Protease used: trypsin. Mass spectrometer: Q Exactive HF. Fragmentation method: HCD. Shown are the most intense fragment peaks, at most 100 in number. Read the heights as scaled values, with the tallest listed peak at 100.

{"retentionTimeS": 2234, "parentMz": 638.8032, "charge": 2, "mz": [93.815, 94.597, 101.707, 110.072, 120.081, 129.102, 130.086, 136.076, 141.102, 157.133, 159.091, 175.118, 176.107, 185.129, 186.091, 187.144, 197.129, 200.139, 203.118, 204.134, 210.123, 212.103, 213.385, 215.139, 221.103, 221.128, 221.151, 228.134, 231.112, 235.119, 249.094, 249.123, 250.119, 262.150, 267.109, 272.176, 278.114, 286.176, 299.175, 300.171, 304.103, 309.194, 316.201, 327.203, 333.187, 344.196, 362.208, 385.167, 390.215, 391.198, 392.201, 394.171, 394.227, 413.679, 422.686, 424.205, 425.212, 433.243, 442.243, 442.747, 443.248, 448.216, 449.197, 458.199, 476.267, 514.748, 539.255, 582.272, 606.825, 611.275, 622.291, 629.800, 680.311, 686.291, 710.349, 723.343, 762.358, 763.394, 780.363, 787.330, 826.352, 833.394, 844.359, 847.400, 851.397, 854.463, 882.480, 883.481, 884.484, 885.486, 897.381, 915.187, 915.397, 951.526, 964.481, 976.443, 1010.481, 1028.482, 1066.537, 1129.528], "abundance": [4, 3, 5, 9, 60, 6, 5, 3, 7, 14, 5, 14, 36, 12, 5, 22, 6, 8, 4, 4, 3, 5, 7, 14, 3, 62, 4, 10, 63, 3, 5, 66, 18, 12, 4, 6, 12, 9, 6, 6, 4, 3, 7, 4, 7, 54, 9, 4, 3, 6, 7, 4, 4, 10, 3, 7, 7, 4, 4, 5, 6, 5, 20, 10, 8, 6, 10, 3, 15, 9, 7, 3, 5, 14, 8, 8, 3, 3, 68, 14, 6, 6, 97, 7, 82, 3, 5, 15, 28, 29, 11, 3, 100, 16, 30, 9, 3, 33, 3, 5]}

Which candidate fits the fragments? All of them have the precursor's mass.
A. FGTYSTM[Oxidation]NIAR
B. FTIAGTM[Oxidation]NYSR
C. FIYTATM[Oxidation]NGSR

Answer: B

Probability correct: 0.99
Ion assignments: y1 (175.12), y2 (262.15), y3 (425.21), y4 (539.26), y5 (686.29), y6 (787.33), y6²⁺ (394.17), y7 (844.36), y7²⁺ (422.69), y8 (915.40), y8²⁺ (458.20), y9 (1028.48), y9²⁺ (514.75), y10 (1129.53), b2 (249.12), b3 (362.21), b4 (433.24), y5-CH4SO (622.29), y6-CH4SO (723.34), y6-H2O²⁺ (385.17), y7-CH4SO (780.36), y7-H2O (826.35), y7-H2O²⁺ (413.68), y8-CH4SO (851.40), y8-H2O (897.38), y8-H2O²⁺ (449.20), y9-CH4SO (964.48), y9-H2O (1010.48), b2-H2O (231.11), b3-H2O (344.20), a2 (221.13), precursor-H2O²⁺ (629.80), IA-CO internal (157.13), IA internal (185.13), TI-CO internal (187.14), TI-H2O internal (197.13), TI internal (215.14), NY-CO internal (250.12), NY internal (278.11), TIA internal (286.18), imm F (120.08), imm Y (136.08)